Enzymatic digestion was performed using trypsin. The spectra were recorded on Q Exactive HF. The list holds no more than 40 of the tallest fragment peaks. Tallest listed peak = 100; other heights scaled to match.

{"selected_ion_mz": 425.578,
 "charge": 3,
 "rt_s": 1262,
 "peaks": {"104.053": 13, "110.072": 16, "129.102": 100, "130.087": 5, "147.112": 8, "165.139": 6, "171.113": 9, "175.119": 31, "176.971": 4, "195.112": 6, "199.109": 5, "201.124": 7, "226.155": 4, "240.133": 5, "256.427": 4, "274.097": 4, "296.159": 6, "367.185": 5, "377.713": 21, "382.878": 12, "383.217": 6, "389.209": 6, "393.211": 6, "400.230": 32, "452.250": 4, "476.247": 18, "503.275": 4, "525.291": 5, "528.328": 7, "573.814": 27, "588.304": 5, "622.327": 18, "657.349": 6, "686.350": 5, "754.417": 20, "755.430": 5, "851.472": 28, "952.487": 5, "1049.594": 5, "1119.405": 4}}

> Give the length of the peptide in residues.
Residues: 11.

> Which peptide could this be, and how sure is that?
KPPTPPEKPQR
Probability correct: 0.99

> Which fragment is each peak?
175.119	y1+
226.155	b2+
296.159	int(PPT)
377.713	y6++
382.878	y10+++
393.211	int(PPTP)
400.230	y3+
452.250	int(PPEK)
525.291	y9++
528.328	y4+
573.814	y10++
754.417	y6+
851.472	y7+
1049.594	y9+